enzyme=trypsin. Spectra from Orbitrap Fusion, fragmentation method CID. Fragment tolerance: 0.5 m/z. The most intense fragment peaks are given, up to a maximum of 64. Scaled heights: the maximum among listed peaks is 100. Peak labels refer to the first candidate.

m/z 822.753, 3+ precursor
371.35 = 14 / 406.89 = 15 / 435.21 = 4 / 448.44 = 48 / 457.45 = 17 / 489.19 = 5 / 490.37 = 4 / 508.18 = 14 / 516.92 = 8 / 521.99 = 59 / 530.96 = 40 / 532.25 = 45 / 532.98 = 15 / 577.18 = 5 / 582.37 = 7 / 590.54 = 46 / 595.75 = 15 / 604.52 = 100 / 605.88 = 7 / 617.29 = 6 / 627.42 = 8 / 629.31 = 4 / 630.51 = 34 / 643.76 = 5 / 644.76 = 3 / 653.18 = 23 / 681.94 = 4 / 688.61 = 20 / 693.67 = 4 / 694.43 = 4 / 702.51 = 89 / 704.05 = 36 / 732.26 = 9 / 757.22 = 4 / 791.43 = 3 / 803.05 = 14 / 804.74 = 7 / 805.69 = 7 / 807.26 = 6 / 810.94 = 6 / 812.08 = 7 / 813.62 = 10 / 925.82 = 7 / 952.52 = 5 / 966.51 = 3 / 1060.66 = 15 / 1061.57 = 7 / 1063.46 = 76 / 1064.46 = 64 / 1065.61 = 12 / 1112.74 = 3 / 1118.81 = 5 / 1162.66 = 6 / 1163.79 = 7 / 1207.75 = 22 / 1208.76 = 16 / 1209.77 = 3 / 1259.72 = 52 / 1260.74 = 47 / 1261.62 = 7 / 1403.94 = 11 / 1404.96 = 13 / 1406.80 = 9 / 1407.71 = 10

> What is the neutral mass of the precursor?
2465.237 Da; that is (m/z − 1.00728) times 3.

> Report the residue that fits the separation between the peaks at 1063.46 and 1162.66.
A residue mass of 99.07, that of valine (V), matches the observed gap of 99.20.

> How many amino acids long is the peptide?
The peptide is 20 residues long.

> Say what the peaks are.
b4²⁺ 371.35; b5²⁺ 406.89; b6²⁺ 457.45; y5 489.19; b7²⁺ 530.96; y10²⁺ 532.25; b8²⁺ 604.52; y6 617.29; b3 627.42; y12²⁺ 630.51; b9²⁺ 653.18; b10²⁺ 702.51; y13²⁺ 704.05; y7 732.26; b14²⁺ 925.82; y9 966.51; b7 1060.66; b7+i 1061.57; y10 1063.46; y10+i 1064.46; y11 1162.66; b8 1207.75; b8+i 1208.76; y12 1259.72; y12+i 1260.74; b10 1403.94; y13 1406.80

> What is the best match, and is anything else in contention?
(+229.16)-FLHNATFFPVPYADQGAEGR
P(correct): 99%

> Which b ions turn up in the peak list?
b3, b4, b5, b6, b7, b8, b9, b10 and b14.

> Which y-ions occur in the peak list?
y5, y6, y7, y9, y10, y11, y12 and y13.

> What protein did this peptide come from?
Glycosyl group 1 family protein (PAPYR_8754, A0ABQ8UA14), residues 2185 to 2204.